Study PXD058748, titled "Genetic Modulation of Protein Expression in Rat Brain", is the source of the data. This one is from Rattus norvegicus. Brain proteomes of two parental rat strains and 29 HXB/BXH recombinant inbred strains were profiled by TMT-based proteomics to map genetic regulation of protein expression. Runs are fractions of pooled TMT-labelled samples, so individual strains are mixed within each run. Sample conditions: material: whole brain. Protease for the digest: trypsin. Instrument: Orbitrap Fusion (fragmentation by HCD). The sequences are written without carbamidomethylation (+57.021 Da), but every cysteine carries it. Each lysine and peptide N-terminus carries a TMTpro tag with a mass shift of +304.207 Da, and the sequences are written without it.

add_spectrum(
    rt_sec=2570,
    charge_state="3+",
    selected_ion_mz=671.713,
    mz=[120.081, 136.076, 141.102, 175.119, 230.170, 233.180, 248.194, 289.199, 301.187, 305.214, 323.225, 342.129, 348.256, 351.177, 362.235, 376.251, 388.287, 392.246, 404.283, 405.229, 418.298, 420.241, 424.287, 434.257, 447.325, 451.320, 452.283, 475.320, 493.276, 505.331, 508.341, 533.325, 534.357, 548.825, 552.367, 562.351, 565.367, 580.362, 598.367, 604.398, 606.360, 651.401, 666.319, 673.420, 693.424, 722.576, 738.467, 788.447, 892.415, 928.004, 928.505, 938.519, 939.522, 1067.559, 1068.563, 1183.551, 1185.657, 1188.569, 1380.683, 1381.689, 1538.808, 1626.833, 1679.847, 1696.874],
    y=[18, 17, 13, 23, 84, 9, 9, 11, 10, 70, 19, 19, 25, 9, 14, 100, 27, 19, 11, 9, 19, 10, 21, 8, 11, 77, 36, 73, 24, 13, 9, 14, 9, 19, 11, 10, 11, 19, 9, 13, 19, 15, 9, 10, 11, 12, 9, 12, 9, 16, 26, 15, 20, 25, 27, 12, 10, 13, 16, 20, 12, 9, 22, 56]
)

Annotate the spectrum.
451.320 is y1 +K, 580.362 is y2 +E, 651.401 is y3 +A, 548.825 is y7²⁺, 1538.808 is y11, 376.251 is b1 +A, 475.320 is b2 +V, 673.420 is b4 +PT, 788.447 is b5 +D, 562.351 is y2-H2O, 348.256 is a1, 447.325 is a2, 120.081 is Imm-F, 305.214 is intact tag

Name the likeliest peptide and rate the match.
AVPTDEARAFAEK, probability 0.99

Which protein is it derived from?
Ras-related protein Rab-11A (Rab11a, P62494), residues 133 to 145; number of other genes with the same peptide: 1.